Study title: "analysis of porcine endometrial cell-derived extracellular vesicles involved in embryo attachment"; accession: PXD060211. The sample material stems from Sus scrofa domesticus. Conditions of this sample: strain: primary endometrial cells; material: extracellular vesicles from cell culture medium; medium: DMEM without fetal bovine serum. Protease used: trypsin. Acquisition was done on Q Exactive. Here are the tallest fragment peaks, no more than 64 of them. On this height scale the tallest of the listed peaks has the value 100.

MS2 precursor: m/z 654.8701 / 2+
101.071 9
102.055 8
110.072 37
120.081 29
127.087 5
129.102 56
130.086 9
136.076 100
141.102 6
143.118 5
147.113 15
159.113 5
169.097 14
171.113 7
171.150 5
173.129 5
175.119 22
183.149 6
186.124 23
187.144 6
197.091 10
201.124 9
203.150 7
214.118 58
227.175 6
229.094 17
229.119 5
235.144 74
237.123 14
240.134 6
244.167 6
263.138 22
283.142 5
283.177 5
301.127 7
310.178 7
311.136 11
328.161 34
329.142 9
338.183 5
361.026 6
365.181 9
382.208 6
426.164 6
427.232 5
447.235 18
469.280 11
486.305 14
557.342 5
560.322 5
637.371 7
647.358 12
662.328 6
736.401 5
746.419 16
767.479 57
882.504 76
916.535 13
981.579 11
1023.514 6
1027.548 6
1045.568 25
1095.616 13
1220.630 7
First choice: VNNVDLPAPITR
Probability correct: 0.99
Matched intensity: 34% | Bonds covered: 7 of 11 | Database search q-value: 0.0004 | Order taken from the database: V1-N2, L6-P7, P9-T11
Fragment annotation:
  882.504 y8+
  214.118 b2+
  767.479 y7+
  328.161 b3+
  186.124 a2+
  175.119 y1+
  486.305 y4+
  1095.616 y10+
  469.280 y4-NH3+
  311.136 b3-NH3+
  981.579 y9+
  197.091 b2-NH3+
  637.371 y6-NH3+
  427.232 b4+
  557.342 y5+